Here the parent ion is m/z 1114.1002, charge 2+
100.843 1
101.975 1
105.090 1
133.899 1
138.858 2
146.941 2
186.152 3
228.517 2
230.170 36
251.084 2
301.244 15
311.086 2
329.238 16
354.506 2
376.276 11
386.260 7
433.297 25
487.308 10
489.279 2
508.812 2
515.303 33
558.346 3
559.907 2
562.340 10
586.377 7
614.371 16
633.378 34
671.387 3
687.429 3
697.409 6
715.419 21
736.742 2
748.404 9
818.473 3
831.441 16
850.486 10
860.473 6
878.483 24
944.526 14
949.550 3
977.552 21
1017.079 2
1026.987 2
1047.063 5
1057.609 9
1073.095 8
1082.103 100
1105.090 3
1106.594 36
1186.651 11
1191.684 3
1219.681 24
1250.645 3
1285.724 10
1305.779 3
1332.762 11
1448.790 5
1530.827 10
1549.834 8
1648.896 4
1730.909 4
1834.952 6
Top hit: (+229.16)-VGEVTYVELLM(+15.99)DAEGK(+229.16)
ID confidence: 99%
Calculated monoisotopic mass: 2226.1859 Da; Error: -0.0 ppm; Intensity explained: 90%; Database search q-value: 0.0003; Protein: Heterogeneous nuclear ribonucleoprotein M (HNRNPM, A0A8C0NIT9); Order taken from the database: none
Marked peaks: 230.170 (intact tag), 301.244 (a1), 329.238 (b1), 376.276 (y1), 386.260 (b2), 433.297 (y2), 487.308 (a3), 515.303 (b3), 562.340 (y3), 586.377 (a4), 614.371 (b4), 633.378 (y4), 687.429 (a5), 697.409 (b5-H2O), 715.419 (b5), 748.404 (y5), 831.441 (y6-CH4SO), 850.486 (a6), 860.473 (b6-H2O), 878.483 (b6), 944.526 (y7-CH4SO), 949.550 (a7), 977.552 (b7), 1057.609 (y8-CH4SO), 1082.103 (precursor-CH4SO++), 1105.090 (precursor-H2O++), 1106.594 (b8), 1186.651 (y9-CH4SO), 1191.684 (a9), 1219.681 (b9), 1250.645 (y9), 1285.724 (y10-CH4SO), 1332.762 (b10), 1448.790 (y11-CH4SO), 1530.827 (b12-CH4SO), 1549.834 (y12-CH4SO), 1648.896 (y13-CH4SO), 1730.909 (b14-CH4SO)

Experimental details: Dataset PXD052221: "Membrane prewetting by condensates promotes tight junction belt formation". In terms of species, the sample is from Canis lupus familiaris. Recorded for this sample: strain: MDCK-II. Protease: trypsin. Instrument: Orbitrap Fusion Lumos.